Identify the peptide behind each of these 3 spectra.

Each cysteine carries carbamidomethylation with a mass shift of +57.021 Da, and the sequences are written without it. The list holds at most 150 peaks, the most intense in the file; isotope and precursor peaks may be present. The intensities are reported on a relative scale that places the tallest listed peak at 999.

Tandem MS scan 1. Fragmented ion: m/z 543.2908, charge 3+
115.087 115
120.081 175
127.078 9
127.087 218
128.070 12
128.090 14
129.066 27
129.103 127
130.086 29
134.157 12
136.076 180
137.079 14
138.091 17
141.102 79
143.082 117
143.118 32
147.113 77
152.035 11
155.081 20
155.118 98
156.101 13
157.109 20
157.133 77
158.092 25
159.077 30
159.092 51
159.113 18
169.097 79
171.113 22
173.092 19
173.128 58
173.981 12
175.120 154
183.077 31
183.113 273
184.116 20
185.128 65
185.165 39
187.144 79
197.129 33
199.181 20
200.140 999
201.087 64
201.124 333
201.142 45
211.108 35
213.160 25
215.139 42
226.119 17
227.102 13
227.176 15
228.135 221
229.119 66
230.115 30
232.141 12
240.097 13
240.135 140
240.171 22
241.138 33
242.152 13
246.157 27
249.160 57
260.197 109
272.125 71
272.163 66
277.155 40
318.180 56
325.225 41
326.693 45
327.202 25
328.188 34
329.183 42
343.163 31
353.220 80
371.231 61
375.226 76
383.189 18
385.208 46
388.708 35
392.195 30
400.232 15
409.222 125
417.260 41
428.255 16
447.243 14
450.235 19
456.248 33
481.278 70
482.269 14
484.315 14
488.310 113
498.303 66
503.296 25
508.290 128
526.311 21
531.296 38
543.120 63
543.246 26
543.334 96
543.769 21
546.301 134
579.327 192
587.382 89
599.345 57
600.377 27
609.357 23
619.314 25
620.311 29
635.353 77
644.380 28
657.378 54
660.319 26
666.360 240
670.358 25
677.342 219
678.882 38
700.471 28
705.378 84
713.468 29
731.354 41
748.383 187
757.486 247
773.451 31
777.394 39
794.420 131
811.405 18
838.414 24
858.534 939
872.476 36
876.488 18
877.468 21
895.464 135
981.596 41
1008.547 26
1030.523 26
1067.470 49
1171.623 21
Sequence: AAEALYLTQSAVSFR as its M+1 isotope, 0.99
Bonds covered: 12 of 14
Annotated peaks: 115.087 (a_2), 120.081 (imm(F)), 136.076 (imm(Y)), 137.079 (imm(Y) M+1), 143.082 (b_2), 157.109 (y_1-H2O), 158.092 (y_1-NH3), 175.120 (y_1), 272.125 (b_3), 343.163 (b_4), 385.208 (internal-AEAL), 388.708 (y_7-H2O++), 392.195 (y_3-NH3), 409.222 (y_3), 428.255 (a_5), 456.248 (b_5), 508.290 (y_4), 579.327 (y_5), 619.314 (b_6), 620.311 (b_6 M+1), 666.360 (y_6), 777.394 (y_7-NH3), 794.420 (y_7), 895.464 (y_8), 1008.547 (y_9), 1030.523 (b_10-H2O), 1171.623 (y_10)

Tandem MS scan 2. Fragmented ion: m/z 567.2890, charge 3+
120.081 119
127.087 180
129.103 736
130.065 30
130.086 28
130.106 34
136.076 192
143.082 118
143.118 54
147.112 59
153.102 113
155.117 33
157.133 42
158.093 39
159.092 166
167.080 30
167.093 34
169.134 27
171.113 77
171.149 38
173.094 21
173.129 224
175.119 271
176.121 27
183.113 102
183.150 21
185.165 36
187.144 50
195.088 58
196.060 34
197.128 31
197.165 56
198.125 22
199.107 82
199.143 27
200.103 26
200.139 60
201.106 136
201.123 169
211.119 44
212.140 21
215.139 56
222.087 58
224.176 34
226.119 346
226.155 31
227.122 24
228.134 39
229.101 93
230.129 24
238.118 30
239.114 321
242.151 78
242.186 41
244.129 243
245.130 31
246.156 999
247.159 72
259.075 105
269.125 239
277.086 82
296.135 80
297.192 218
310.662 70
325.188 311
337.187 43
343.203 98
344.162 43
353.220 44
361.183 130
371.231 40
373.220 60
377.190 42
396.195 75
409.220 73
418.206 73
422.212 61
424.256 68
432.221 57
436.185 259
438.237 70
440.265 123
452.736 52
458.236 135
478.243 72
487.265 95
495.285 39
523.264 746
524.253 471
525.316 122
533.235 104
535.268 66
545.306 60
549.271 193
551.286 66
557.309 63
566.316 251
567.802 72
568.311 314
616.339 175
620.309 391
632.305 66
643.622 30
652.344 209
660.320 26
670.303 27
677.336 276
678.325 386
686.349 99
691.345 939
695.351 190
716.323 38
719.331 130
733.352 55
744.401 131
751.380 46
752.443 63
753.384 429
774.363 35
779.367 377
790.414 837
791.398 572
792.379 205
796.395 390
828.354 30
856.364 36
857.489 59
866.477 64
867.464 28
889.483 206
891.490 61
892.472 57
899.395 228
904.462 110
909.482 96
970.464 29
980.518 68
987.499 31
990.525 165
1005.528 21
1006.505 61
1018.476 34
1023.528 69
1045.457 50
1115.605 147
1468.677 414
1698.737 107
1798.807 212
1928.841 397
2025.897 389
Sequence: THGLNPGNLTK[+43.0058]YDAR, 0.90
Bonds covered: 13 of 14
Annotated peaks: 136.076 (imm(Y)), 158.093 (y_1-NH3), 175.119 (y_1), 176.121 (y_1 M+1), 211.119 (a_2), 239.114 (b_2), 246.156 (y_2), 247.159 (y_2 M+1), 269.125 (internal-NPG), 296.135 (b_3), 310.662 (b_6++), 325.188 (internal-LNP), 344.162 (y_3-NH3), 361.183 (y_3), 396.195 (b_8++), 409.220 (b_4), 422.212 (internal-HGLN), 452.736 (b_9++), 523.264 (b_5), 524.253 (y_4), 620.309 (b_6), 660.320 (b_7-NH3), 677.336 (b_7), 678.325 (y_5-NH3), 695.351 (y_5), 774.363 (b_8-NH3), 779.367 (y_6-NH3), 791.398 (y_14-NH3++), 796.395 (y_6), 904.462 (b_9), 909.482 (y_7), 987.499 (b_10-H2O), 1006.505 (y_8-NH3), 1023.528 (y_8)

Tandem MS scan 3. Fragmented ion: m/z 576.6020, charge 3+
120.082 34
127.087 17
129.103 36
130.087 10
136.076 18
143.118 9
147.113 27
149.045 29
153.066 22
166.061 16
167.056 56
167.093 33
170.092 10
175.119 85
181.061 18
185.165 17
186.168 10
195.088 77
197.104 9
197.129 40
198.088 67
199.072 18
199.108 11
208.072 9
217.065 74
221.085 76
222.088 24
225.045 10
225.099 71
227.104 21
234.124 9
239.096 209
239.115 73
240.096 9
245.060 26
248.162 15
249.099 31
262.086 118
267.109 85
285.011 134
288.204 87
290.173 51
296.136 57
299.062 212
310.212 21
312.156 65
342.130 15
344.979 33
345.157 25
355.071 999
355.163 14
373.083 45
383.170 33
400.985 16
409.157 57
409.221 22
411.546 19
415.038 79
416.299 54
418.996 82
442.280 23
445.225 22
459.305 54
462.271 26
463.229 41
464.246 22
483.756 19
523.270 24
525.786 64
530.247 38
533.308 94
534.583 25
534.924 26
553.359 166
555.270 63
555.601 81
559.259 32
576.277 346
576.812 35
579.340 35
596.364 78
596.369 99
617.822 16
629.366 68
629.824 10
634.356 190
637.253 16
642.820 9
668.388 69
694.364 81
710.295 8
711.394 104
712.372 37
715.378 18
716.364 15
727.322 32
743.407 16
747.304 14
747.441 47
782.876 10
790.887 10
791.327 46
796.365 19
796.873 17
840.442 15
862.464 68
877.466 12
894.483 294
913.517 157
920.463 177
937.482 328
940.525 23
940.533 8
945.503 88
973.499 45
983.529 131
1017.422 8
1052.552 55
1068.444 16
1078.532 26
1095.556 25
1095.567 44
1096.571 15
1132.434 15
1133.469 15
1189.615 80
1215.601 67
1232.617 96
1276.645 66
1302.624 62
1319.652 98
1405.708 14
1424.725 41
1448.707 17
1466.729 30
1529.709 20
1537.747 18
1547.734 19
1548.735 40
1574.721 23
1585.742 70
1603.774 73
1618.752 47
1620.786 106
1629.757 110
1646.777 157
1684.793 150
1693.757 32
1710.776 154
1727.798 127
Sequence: M[+15.9949]NFSHGTPEDHK[+43.0058]LR, 0.90
Bonds covered: 12 of 13
Annotated peaks: 120.082 (imm(F)), 175.119 (y_1), 198.088 (b_2-CH4SO), 245.060 (b_2-NH3), 262.086 (b_2), 288.204 (y_2), 290.173 (y_4-NH3++), 296.136 (internal-HGT), 342.130 (internal-PED), 345.157 (b_3-CH4SO), 383.170 (internal-SHGT), 409.157 (b_3), 442.280 (y_3-NH3), 459.305 (y_3), 555.270 (precursor-CH4SO+++), 555.601 (precursor-CH4SO+++ M+1), 579.340 (y_4-NH3), 596.364 (y_4), 694.364 (y_5-NH3), 711.394 (y_5), 727.322 (b_7-CH4SO), 790.887 (y_13++), 791.327 (b_7), 840.442 (y_6), 920.463 (y_7-NH3), 937.482 (y_7), 1017.422 (b_9), 1068.444 (b_10-CH4SO), 1078.532 (y_9-NH3), 1095.556 (y_9), 1132.434 (b_10), 1215.601 (y_10-NH3), 1232.617 (y_10), 1302.624 (y_11-NH3), 1319.652 (y_11), 1448.707 (y_12-H2O), 1466.729 (y_12), 1727.798 (precursor)

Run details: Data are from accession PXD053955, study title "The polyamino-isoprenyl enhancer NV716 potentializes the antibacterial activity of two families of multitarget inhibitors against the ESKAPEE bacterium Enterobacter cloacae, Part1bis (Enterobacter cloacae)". Organism: Enterobacter cloacae. Proteins were subjected to digestion with trypsin. The measurements were made on Q Exactive Plus. These are deconvoluted peaks, so an ion of higher charge, the precursor included, can appear at its 1+ m/z.